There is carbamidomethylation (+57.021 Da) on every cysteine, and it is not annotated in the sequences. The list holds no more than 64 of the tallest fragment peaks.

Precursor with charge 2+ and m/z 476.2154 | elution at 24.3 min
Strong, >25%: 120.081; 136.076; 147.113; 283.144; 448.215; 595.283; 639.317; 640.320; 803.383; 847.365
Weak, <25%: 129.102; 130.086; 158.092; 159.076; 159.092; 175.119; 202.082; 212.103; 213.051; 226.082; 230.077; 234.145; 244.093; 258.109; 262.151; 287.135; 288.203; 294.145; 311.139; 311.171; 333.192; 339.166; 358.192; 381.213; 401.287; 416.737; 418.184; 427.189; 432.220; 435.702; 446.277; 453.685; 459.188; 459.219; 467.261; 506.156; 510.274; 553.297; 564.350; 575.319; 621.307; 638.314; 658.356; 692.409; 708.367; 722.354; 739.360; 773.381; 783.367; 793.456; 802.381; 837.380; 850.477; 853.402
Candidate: NDM(+15.99)ELWK
ID confidence: highly likely, 90%
Calculated mass: 950.4168 Da
Precursor error: -0.5 ppm
Share of listed intensity explained: 17%
Backbone bonds with an ion: 6 of 6
Observed mass: 950.416 Da
Residues whose order the peaks leave open: none
Interpreted peaks:
129.102  y1-H2O
130.086  y1-NH3
147.113  y1
159.092  immonium W
202.082  a2
213.051  b2-NH3
230.077  b2
333.192  y2
446.277  y3
506.156  b4
575.319  y4
658.356  y5-CH4SO
722.354  y5
773.381  y6-CH4SO
837.380  y6

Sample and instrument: The sample was sourced from Homo sapiens. Conditions of this sample: material: PBMC-derived macrophages; treatment: IFN-gamma; dose: 10 ng/mL; time: 48 h; medium: RPMI-1640 with 5% human serum and M-CSF. The proteins had been digested by trypsin. Acquisition: HCD on Orbitrap Exploris 480.